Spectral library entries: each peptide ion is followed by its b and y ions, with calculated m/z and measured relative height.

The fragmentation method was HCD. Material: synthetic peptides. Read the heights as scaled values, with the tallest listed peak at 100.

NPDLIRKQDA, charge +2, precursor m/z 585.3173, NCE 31
205.08 5 y_2+
212.10 14 b_2+
327.13 8 b_3+
333.14 4 y_3+
419.25 4 b_7++
422.26 15 y_7++
440.21 9 b_4+
461.24 5 y_4+
479.77 17 y_8++
483.28 11 b_8++
528.30 100 y_9++
540.79 14 b_9++
617.34 14 y_5+
730.42 24 y_6+
837.49 8 b_7+
843.50 20 y_7+
958.53 16 y_8+

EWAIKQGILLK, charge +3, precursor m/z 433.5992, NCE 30
147.11 55 y_1+
260.20 37 y_2+
316.13 2 b_2+
373.28 39 y_3+
400.27 100 y_7++
456.82 29 y_8++
486.36 3 y_4+
492.33 81 y_9++
543.39 46 y_5+
585.37 3 y_10++
671.45 52 y_6+
799.54 49 y_7+

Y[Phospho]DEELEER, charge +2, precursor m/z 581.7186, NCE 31
175.12 55 y_1+
273.65 3 y_4++
304.16 57 y_2+
359.06 44 b_2+
433.20 78 y_3+
488.11 13 b_3+
546.29 100 y_4+
617.15 10 b_4+
675.33 73 y_5+
804.37 83 y_6+
919.40 41 y_7+

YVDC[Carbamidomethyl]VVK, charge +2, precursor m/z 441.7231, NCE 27
147.11 7 y_1+
246.18 10 y_2+
263.14 14 b_2+
345.25 3 y_3+
378.17 2 b_3+
505.28 11 y_4+
538.20 1 b_4+
620.31 100 y_5+
719.38 37 y_6+

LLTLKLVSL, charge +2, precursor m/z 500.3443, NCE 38
132.10 69 y_1+
219.13 100 y_2+
227.18 80 b_2+
318.20 5 y_3+
328.22 33 b_3+
431.29 4 y_4+
434.80 4 b_8++
441.31 6 b_4+
559.38 43 y_5+
569.40 27 b_5+
672.47 12 y_6+
682.49 17 b_6+
773.51 18 y_7+
781.55 5 b_7+
868.59 3 b_8+
886.60 2 y_8+

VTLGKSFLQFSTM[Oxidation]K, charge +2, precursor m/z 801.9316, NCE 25
147.11 12 y_1+
201.12 26 b_2+
294.15 21 y_2+
371.23 23 b_4+
395.20 21 y_3+
482.23 34 y_4+
499.32 33 b_5+
586.36 23 b_6+
616.82 15 y_10++
629.30 34 y_5+
645.33 64 y_11++
701.87 100 y_12++
733.42 16 b_7+
752.40 51 y_13++
757.35 30 y_6+
846.51 18 b_8+
870.44 27 y_7+
974.57 25 b_9+
1017.51 28 y_8+
1104.54 99 y_9+
1121.64 19 b_10+
1208.67 5 b_11+
1232.63 12 y_10+
1289.66 22 y_11+
1309.72 6 b_12+
1402.74 14 y_12+

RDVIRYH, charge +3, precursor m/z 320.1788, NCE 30
156.08 55 y_1+
272.14 73 b_2+
294.67 4 y_4++
319.14 14 y_2+
320.70 100 b_5++
344.20 9 y_5++
371.20 40 b_3+
401.71 4 y_6++
402.23 6 b_6++
475.24 18 y_3+
484.29 19 b_4+
588.33 15 y_4+
687.39 2 y_5+
802.42 3 y_6+

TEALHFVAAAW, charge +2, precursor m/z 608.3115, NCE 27
205.10 100 y_1+
231.10 4 b_2+
276.13 51 y_2+
302.13 2 b_3+
347.17 3 y_3+
399.71 1 b_7++
418.21 2 y_4+
435.23 7 b_8++
470.75 6 b_9++
506.27 1 b_10++
552.28 11 b_5+
699.35 22 b_6+
798.41 31 b_7+
801.40 2 y_7+
869.45 40 b_8+
940.49 79 b_9+
985.53 4 y_9+
1011.53 78 b_10+

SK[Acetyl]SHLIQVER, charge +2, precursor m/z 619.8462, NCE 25
175.12 21 y_1+
258.14 44 b_2+
304.16 5 y_2+
345.18 23 b_3+
403.23 8 y_3+
447.76 37 y_7++
482.24 28 b_4+
491.28 50 y_8++
531.29 36 y_4+
576.33 9 y_9++
595.32 35 b_5+
644.37 61 y_5+
708.40 21 b_6+
757.46 52 y_6+
894.52 47 y_7+
935.53 8 b_8+
981.55 100 y_8+
1064.57 21 b_9+

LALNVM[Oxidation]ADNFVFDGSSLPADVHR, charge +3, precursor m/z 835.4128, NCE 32
175.12 10 y_1+
185.13 17 b_2+
298.21 4 b_3+
312.18 7 y_2+
347.69 19 y_6++
404.23 2 y_7++
411.25 19 y_3+
412.26 8 b_4+
511.32 5 b_5+
526.27 6 y_4+
597.31 7 y_5+
650.82 2 y_12++
658.36 3 b_6+
694.36 100 y_6+
729.40 2 b_7+
807.45 12 y_7+
844.42 3 b_8+
894.48 18 y_8+
923.94 2 y_17++
958.47 8 b_9+
981.51 8 y_9+
997.46 2 y_18++
1038.53 23 y_10+
1105.53 15 b_10+
1153.56 17 y_11+
1204.60 4 b_11+
1300.63 24 y_12+
1399.70 5 y_13+
1546.76 1 y_14+

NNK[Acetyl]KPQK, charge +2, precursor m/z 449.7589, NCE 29
147.11 45 y_1+
229.09 15 b_2+
275.17 8 y_2+
335.72 11 y_5++
372.22 100 y_3+
392.74 51 y_6++
399.20 28 b_3+
500.32 31 y_4+
624.35 3 b_5+
670.42 50 y_5+
752.40 8 b_6+
784.47 12 y_6+

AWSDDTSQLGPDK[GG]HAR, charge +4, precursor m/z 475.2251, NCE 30
175.12 9 y_1+
246.16 10 y_2+
258.12 25 b_2+
279.82 2 y_6+++
298.82 2 y_7+++
313.18 7 y_4++
336.52 1 y_8+++
345.16 2 b_3+
370.69 2 y_5++
383.21 13 y_3+
419.22 47 y_6++
447.73 100 y_7++
460.18 2 b_4+
504.27 57 y_8++
568.30 6 y_9++
575.21 5 b_5+
611.82 16 y_10++
625.35 9 y_4+
662.34 9 y_11++
676.26 6 b_6+
719.86 12 y_12++
740.38 7 y_5+
763.29 2 b_7+
777.37 4 y_13++
820.88 1 y_14++
837.43 12 y_6+
891.35 2 b_8+
894.45 24 y_7+
1007.54 5 y_8+

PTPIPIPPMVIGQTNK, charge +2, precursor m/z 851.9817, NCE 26
199.11 11 b_2+
296.16 8 b_3+
409.24 50 b_4+
506.30 4 b_5+
542.79 52 y_10++
547.28 3 y_5+
619.38 15 b_6+
647.86 31 y_12++
660.37 2 y_6+
704.41 2 y_13++
752.93 27 y_14++
803.46 8 y_15++
987.53 4 y_9+
1043.60 1 b_10+
1084.58 73 y_10+
1197.67 3 y_11+
1294.72 100 y_12+
1407.80 2 y_13+
1504.86 4 y_14+